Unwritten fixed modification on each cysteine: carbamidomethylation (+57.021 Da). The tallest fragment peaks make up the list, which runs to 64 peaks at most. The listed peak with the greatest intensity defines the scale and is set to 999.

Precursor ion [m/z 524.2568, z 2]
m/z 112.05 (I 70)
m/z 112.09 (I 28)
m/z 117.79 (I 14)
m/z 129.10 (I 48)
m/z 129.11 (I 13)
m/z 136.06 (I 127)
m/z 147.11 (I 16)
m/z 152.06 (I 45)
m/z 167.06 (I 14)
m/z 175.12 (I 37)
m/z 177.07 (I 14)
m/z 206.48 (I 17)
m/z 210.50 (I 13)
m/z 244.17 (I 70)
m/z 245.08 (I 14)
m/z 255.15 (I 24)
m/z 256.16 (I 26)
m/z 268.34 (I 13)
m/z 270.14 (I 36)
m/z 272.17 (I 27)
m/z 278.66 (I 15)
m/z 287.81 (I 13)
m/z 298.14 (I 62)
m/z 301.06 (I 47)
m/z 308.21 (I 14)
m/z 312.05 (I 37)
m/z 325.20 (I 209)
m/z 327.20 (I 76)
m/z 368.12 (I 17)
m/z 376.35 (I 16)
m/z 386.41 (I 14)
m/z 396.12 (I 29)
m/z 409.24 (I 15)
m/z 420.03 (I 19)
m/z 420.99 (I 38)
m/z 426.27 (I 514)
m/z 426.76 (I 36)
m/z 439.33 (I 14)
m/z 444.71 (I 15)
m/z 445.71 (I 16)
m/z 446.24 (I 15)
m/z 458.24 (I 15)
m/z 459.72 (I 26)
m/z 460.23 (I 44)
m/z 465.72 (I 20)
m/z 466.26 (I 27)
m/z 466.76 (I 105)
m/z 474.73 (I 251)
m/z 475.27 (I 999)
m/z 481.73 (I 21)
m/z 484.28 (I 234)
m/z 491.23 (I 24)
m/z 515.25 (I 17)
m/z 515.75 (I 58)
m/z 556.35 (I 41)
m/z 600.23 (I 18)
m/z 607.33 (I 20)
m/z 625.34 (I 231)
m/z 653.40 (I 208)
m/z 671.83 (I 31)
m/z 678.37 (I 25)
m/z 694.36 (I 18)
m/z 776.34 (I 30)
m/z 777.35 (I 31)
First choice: RVS[Phospho]PNAAPR, probability 99%
Mods: phosphorylation on S3; Theoretical neutral mass: 1046.5022 Da; Intensity explained: 40%; Backbone bonds with an ion: 3 of 8; Neutral mass: 1046.499 Da; Order taken from the database: R1-S3, P4-A7
Peak identities:
m/z 112.05 (I 70) <n/a>
m/z 112.09 (I 28) <R-NH3 immonium>
m/z 117.79 (I 14) <n/a>
m/z 129.10 (I 48) <n/a>
m/z 129.11 (I 13) <a(1)>
m/z 136.06 (I 127) <n/a>
m/z 147.11 (I 16) <n/a>
m/z 152.06 (I 45) <n/a>
m/z 167.06 (I 14) <n/a>
m/z 175.12 (I 37) <y(1)>
m/z 177.07 (I 14) <n/a>
m/z 206.48 (I 17) <n/a>
m/z 210.50 (I 13) <n/a>
m/z 244.17 (I 70) <n/a>
m/z 245.08 (I 14) <n/a>
m/z 255.15 (I 24) <y(2)-NH3>
m/z 256.16 (I 26) <n/a>
m/z 268.34 (I 13) <n/a>
m/z 270.14 (I 36) <n/a>
m/z 272.17 (I 27) <y(2)>
m/z 278.66 (I 15) <n/a>
m/z 287.81 (I 13) <n/a>
m/z 298.14 (I 62) <n/a>
m/z 301.06 (I 47) <n/a>
m/z 308.21 (I 14) <n/a>
m/z 312.05 (I 37) <n/a>
m/z 325.20 (I 209) <b(3)-H3PO4>
m/z 327.20 (I 76) <n/a>
m/z 368.12 (I 17) <n/a>
m/z 376.35 (I 16) <n/a>
m/z 386.41 (I 14) <n/a>
m/z 396.12 (I 29) <n/a>
m/z 409.24 (I 15) <n/a>
m/z 420.03 (I 19) <n/a>
m/z 420.99 (I 38) <n/a>
m/z 426.27 (I 514) <n/a>
m/z 426.76 (I 36) <n/a>
m/z 439.33 (I 14) <n/a>
m/z 444.71 (I 15) <n/a>
m/z 445.71 (I 16) <n/a>
m/z 446.24 (I 15) <n/a>
m/z 458.24 (I 15) <n/a>
m/z 459.72 (I 26) <n/a>
m/z 460.23 (I 44) <n/a>
m/z 465.72 (I 20) <n/a>
m/z 466.26 (I 27) <n/a>
m/z 466.76 (I 105) <n/a>
m/z 474.73 (I 251) <n/a>
m/z 475.27 (I 999) <precursor-H3PO4 2+>
m/z 481.73 (I 21) <n/a>
m/z 484.28 (I 234) <n/a>
m/z 491.23 (I 24) <n/a>
m/z 515.25 (I 17) <precursor-H2O 2+>
m/z 515.75 (I 58) <precursor-NH3 2+>
m/z 556.35 (I 41) <n/a>
m/z 600.23 (I 18) <n/a>
m/z 607.33 (I 20) <b(6)-H3PO4>
m/z 625.34 (I 231) <y(6)>
m/z 653.40 (I 208) <n/a>
m/z 671.83 (I 31) <n/a>
m/z 678.37 (I 25) <b(7)-H3PO4>
m/z 694.36 (I 18) <y(7)-H3PO4>
m/z 776.34 (I 30) <b(7)>
m/z 777.35 (I 31) <n/a>

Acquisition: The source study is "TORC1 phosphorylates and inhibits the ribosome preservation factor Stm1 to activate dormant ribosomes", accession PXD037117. The study's record names Saccharomyces cerevisiae and Homo sapiens. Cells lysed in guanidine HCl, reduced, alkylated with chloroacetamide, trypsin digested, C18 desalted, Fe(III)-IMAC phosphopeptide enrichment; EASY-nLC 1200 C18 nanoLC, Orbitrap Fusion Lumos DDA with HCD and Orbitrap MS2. The sample: extract: phosphopeptides (Fe(III)-IMAC enrichment). The mass spectrometer used for acquisition was Orbitrap Fusion Lumos.